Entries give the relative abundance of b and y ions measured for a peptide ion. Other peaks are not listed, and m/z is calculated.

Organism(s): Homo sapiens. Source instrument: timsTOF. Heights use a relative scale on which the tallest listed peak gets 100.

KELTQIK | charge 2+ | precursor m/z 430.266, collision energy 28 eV
258.145 17 b2
260.197 10 y2
371.229 15 b3
388.255 20 y3
472.277 22 b4
489.303 55 y4
600.335 19 b5
602.387 78 y5
713.419 56 b6
731.430 100 y6

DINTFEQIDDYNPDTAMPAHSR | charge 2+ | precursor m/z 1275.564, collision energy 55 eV
470.247 100 y4
567.300 11 y5
698.340 63 y6
720.320 67 b6
870.425 30 y8
961.463 52 b8
1082.505 14 y10
1359.611 65 y12

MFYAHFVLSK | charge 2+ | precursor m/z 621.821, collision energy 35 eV
234.145 76 y2
279.116 58 b2
347.229 46 y3
442.180 27 b3
446.297 48 y4
513.217 37 b4
593.366 44 y5
650.276 44 b5
730.425 74 y6
797.344 39 b6
801.462 52 y7
896.412 60 b7
964.525 100 y8
1009.496 46 b8
1111.594 13 y9

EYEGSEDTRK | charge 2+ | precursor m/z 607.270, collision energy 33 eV
293.113 25 b2
404.262 26 y3
422.156 45 b3
519.289 52 y4
648.331 33 y5
695.252 11 b6
735.363 38 y6
792.385 100 y7
921.427 95 y8
1067.428 17 b9
1084.491 10 y9

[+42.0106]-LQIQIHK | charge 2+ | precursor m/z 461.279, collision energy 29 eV
284.172 32 y2
397.245 30 b3
397.256 44 y3
525.303 100 b4
525.314 4 y4
638.387 28 b5
638.398 38 y5

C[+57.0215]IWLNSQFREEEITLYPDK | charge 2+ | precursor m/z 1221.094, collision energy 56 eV
359.193 100 y3
460.201 98 b3
522.256 40 y4
635.340 33 y5
736.388 27 y6
849.472 39 y7
978.514 30 y8

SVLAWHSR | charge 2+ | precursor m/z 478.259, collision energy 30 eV
262.151 59 y2
300.192 31 b3
399.210 57 y3
557.308 23 b5
585.289 66 y4
656.326 100 y5
694.367 20 b6
769.410 67 y6
868.479 18 y7

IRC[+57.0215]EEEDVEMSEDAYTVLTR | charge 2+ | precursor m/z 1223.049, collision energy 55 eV
488.319 41 y4
752.430 100 y6
817.351 12 b6
823.467 60 y7
932.378 71 b7
938.494 92 y8
1414.652 68 y12
1513.720 14 y13

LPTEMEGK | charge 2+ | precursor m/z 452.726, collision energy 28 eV
312.192 48 b3
333.177 93 y3
593.260 100 y5
694.308 79 y6
791.360 73 y7

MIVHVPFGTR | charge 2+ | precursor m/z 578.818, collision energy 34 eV
481.259 35 b4
577.309 41 y5
580.328 22 b5
676.378 48 y6
677.380 46 b6
813.437 100 y7
881.470 51 b8
912.505 23 y8

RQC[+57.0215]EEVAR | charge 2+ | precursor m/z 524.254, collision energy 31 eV
474.267 32 y4
574.240 30 b4
603.310 30 y5
703.283 21 b5
763.340 15 y6
802.351 24 b6
873.388 100 b7
891.399 21 y7

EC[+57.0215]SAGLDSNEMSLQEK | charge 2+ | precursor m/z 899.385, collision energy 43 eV
290.081 61 b2
377.113 68 b3
404.214 100 y3
448.150 48 b4
505.171 44 b5
517.298 65 y4
604.330 93 y5
618.255 61 b6
733.282 30 b7
735.371 81 y6
820.314 43 b8
864.413 25 y7
978.456 89 y8
1063.400 43 b10
1065.488 43 y9
1180.515 51 y10
1293.599 26 y11
1350.621 27 y12
1421.658 19 y13
1508.690 38 y14